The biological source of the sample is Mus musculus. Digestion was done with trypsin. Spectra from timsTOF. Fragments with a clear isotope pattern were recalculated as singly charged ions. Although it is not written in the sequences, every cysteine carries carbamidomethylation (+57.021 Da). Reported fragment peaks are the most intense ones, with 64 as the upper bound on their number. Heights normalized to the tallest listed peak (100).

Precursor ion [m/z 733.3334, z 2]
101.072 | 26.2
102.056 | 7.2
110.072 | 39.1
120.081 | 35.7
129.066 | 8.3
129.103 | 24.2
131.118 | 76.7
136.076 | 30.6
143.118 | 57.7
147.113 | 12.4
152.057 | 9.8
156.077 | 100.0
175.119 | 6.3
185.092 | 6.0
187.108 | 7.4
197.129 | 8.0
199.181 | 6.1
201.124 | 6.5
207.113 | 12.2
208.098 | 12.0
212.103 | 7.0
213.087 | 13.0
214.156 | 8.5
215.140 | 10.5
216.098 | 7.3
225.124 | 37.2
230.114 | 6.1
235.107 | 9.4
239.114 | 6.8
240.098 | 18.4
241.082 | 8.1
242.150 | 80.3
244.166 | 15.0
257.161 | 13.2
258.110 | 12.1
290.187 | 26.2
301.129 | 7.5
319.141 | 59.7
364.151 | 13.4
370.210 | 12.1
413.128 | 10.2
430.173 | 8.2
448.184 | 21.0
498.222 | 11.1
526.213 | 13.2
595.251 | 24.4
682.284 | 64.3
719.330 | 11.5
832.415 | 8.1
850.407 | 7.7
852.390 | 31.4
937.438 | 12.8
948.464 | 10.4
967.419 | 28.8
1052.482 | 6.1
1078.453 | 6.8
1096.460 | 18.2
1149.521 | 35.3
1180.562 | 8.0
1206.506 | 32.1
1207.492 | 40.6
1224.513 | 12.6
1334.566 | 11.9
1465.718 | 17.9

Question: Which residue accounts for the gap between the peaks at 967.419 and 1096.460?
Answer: Gap 129.041: glutamate (E), residue mass 129.043.

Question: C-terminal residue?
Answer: Histidine, H.

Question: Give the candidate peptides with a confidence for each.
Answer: {"LQQEDGISFEYH": "99%"}

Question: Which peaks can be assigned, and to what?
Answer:
mz,ion
101.072,immonium Q
102.056,immonium E
110.072,immonium H
120.081,immonium F
136.076,immonium Y
156.077,y(1)
201.124,internal IS
207.113,internal SF-CO
214.156,a(2)
225.124,b(2)-NH3
230.114,internal QE-CO
235.107,internal SF
240.098,internal QE-H2O
242.150,b(2)
258.110,internal QE
301.129,y(2)-H2O
319.141,y(2)
364.151,internal SFE
370.210,b(3)
430.173,y(3)-H2O
448.184,y(3)
595.251,y(4)
682.284,y(5)
852.390,y(7)
967.419,y(8)
1078.453,y(9)-H2O
1096.460,y(9)
1206.506,y(10)-H2O
1207.492,y(10)-NH3
1224.513,y(10)
1334.566,y(11)-H2O

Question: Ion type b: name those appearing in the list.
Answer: b2 and b3.

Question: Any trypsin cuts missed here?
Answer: No missed sites.

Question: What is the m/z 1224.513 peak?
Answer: The peak at m/z 1224.513 belongs to y(10), i.e. the last 10 residues (QEDGISFEYH), charge 1+.